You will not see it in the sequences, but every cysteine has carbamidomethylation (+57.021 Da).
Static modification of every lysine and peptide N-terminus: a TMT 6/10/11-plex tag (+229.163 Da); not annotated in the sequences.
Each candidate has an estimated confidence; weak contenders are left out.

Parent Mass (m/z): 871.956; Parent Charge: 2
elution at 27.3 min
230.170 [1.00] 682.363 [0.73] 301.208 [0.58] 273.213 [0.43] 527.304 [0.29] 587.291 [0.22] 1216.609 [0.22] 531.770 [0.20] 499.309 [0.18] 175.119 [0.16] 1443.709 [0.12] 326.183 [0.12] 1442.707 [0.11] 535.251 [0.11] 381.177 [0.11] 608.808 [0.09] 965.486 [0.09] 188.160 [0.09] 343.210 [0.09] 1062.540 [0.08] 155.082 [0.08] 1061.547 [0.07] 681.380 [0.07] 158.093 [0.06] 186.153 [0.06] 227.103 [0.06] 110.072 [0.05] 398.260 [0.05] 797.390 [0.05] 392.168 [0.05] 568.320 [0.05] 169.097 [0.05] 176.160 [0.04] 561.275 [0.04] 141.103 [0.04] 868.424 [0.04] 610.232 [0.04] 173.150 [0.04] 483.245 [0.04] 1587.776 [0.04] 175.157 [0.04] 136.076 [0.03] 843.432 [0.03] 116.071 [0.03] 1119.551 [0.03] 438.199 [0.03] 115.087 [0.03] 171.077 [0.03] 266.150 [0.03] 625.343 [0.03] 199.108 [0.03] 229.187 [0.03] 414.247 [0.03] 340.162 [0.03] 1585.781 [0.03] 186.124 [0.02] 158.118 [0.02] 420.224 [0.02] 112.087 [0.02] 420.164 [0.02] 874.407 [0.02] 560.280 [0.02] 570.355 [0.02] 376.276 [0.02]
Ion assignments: 175.119 = y1, 343.210 = y3, 414.247 = y4, 568.320 = y6, 625.343 = y7, 682.363 = y8, 797.390 = y9, 868.424 = y10, 965.486 = y11, 483.245 = y11++, 1062.540 = y12, 531.770 = y12++, 1119.551 = y13, 560.280 = y13++, 1216.609 = y14, 608.808 = y14++, 1442.707 = y16, 301.208 = b1, 398.260 = b2, 527.304 = b3, 681.380 = b5, 1061.547 = b9, 158.093 = y1-NH3, 326.183 = y3-NH3, 273.213 = a1, 499.309 = a3, 141.103 = int(PA-CO), 155.082 = int(PG), 169.097 = int(PA), 199.108 = int(PE-CO), 227.103 = int(PE), 266.150 = int(PPA), 381.177 = int(PEPG), 420.224 = int(PGPPA), 438.199 = int(PPADG), 535.251 = int(PGPPAD), 112.087 = Imm-R-NH3, 230.170 = tag ion, 1443.709 = y16 iso1
Best candidate: APEPGPPADGGPGAPAR
Confidence: 99%
Molecular formula: C73[13C]4H120N21[15N]O24 | Protein match: Sorting nexin-18 (Snx18, Q91ZR2) | Location: 61-77 | Order not fixed by the main ion series: P12-G13, P15-A16

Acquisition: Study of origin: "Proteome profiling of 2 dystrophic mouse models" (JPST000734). Taxonomy: Mus musculus. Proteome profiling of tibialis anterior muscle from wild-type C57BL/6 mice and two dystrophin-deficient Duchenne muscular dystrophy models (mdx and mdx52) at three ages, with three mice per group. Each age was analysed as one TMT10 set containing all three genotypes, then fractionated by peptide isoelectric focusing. Sample conditions: strain: C57BL/6 background; material: tibialis anterior muscle; health: mixed: healthy and Duchenne muscular dystrophy models; multiplexed genotypes: wild type, mdx, mdx52 (3 mice each); fraction: IEF fraction 33. The peptides come from proteins digested with trypsin. Recorded with HCD fragmentation (instrument: Q Exactive).